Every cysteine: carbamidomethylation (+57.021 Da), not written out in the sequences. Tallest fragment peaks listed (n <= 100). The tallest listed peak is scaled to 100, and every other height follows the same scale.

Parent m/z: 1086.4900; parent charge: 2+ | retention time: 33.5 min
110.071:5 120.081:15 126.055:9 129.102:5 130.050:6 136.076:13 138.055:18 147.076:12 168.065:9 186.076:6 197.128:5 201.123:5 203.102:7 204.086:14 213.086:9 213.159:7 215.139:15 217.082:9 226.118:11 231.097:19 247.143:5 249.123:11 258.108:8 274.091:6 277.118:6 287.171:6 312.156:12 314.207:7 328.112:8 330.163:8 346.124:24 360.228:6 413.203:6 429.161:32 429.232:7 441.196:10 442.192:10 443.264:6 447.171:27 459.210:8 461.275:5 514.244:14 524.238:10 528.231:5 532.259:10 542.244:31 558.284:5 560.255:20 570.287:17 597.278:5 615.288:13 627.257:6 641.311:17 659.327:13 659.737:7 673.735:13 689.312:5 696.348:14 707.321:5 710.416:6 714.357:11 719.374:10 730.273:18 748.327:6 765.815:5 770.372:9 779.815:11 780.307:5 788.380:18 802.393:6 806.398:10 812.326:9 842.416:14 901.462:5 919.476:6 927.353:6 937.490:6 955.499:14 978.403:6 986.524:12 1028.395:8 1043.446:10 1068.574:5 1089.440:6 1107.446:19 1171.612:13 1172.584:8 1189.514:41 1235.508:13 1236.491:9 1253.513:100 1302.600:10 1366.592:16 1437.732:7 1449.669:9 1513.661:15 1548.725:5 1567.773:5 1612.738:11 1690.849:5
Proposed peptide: TEDTIVFLPQTDKCM[Oxidation]TEQ (prob. 90%)
Formula: C91H146N22O35S2
Mass error: -5.0 ppm
Bond coverage: 11 of 17
Protein match: Prostaglandin-H2 D-isomerase (PTGDS, P41222)
Order not fixed by the main ion series: T1-E2, P9-Q10, K13-E17
Fragment ions:
| m/z | ion |
|---|---|
| 1253.513 | y10 |
| 1189.514 | y10-CH4SO |
| 429.161 | b4-H2O |
| 542.244 | b5-H2O |
| 447.171 | b4 |
| 346.124 | b3 |
| 560.255 | b5 |
| 231.097 | b2 |
| 788.380 | b7-H2O |
| 570.287 | internal PQTDK |
| 641.311 | b6-H2O |
| 1366.592 | y11 |
| 1513.661 | y12 |
| 215.139 | internal TI |
| 120.081 | Imm-F |
| 1235.508 | y10-H2O |
| 659.327 | b6 |
| 147.076 | y1 |
| 312.156 | internal DTI-H2O |
| 1612.738 | y13 |
| 226.118 | internal PQ |
| 442.192 | internal PQTD |
| 532.259 | a5 |
| 806.398 | b7 |
| 1302.600 | y11-CH4SO |
| 213.086 | b2-H2O |
| 812.326 | y6 |
| 217.082 | internal DT |
| 1236.491 | y10-NH3 |
| 1449.669 | y12-CH4SO |
| 459.210 | internal EDTI |
| 1028.395 | y8 |
| 258.108 | y2-H2O |
| 328.112 | b3-H2O |
| 330.163 | internal DTI |
| 213.159 | internal IV |
| 429.232 | internal DTIV |
| 314.207 | internal TIV |
| 203.102 | a2 |
| 360.228 | internal IVF |
| 927.353 | y7 |
| 748.327 | y12-H2O 2+ |
| 627.257 | y10 2+ |
| 919.476 | b8 |
| 130.050 | y1-NH3 |
| 1548.725 | y13-CH4SO |
| 247.143 | internal VF |
| 461.275 | internal TIVF |
| 901.462 | b8-H2O |
| 197.128 | internal TI-H2O |

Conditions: The material is from Homo sapiens. The peptide ions were fragmented by HCD.